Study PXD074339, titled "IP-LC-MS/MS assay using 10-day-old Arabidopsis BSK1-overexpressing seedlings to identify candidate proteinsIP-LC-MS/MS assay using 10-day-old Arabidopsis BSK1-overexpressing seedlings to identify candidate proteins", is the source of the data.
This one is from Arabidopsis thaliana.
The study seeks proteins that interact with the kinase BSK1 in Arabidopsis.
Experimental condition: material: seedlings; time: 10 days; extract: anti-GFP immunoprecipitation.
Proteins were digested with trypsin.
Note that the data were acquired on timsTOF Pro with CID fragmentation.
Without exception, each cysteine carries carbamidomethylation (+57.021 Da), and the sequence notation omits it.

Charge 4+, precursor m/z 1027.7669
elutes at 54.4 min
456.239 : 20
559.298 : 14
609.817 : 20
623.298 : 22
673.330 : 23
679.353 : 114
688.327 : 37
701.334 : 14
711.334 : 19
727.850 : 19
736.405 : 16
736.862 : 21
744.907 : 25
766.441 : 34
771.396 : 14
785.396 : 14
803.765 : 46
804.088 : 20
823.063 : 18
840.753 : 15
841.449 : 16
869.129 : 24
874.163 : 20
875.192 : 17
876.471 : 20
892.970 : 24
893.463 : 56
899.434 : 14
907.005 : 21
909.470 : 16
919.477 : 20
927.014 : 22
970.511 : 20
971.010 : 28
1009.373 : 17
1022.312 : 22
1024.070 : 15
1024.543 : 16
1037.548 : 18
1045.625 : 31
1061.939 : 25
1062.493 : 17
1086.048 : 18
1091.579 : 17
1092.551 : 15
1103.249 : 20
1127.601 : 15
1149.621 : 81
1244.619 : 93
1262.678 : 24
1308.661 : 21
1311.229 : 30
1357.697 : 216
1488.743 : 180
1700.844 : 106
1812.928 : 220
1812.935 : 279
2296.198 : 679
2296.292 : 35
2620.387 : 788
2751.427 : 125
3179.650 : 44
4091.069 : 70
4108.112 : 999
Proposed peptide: IAATMENAQKGEIMPNIPQMSAFWYAVRTAVINAASGR (0.60)
Observed mass: 4107.038 Da
Fragment annotation: b13++ 679.353 | y22+++ 803.765 | y17++ 927.014 | b12+ 1244.619 | y36+++ 1308.661 | b13+ 1357.697 | b14+ 1488.743 | b17+ 1812.928 | y21+ 2296.198 | y24+ 2620.387 | y25+ 2751.427 | p+ 4108.112